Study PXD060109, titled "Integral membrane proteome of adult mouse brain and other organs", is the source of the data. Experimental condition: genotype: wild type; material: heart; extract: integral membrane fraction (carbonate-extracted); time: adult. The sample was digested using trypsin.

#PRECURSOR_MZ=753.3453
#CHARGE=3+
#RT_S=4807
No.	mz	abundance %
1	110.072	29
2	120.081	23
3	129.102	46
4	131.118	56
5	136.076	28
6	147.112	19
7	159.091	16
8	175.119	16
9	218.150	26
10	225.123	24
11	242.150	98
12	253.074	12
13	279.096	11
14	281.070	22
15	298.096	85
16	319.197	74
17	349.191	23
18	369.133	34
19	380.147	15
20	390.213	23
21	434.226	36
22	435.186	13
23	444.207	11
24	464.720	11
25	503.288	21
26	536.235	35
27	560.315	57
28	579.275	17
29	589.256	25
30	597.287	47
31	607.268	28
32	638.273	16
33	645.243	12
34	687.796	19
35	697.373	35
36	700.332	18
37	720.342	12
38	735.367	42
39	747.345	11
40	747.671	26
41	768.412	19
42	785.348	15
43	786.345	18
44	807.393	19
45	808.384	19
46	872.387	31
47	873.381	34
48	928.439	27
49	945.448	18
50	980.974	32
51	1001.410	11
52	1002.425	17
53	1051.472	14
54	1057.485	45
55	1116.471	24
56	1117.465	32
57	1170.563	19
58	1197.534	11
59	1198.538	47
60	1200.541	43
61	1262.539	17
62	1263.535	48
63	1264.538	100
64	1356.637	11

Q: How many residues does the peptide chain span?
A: A total of 19 residues.

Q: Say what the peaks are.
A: 110.072: immonium H | 120.081: immonium F | 159.091: immonium W | 175.119: y1 | 298.096: b2 | 349.191: y7++ | 369.133: b3 | 390.213: y4 | 464.720: y9++ | 503.288: y5 | 560.315: y6 | 645.243: b5 | 697.373: y7 | 747.345: prec-H2O+++ | 747.671: prec-NH3+++ | 768.412: y8 | 807.393: y14++ | 928.439: y9 | 945.448: y16++ | 980.974: y17++ | 1057.485: y10 | 1170.563: y11 | 1356.637: y12

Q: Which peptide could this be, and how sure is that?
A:
1) C[Carbamidomethyl]HAFEKEWIEC[Carbamidomethyl]AHGIGGTR (confidence 99%)

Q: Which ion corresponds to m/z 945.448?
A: The signal at m/z 945.448 is annotated y16++: the last 16 residues (FEKEWIECAHGIGGTR), charge 2+.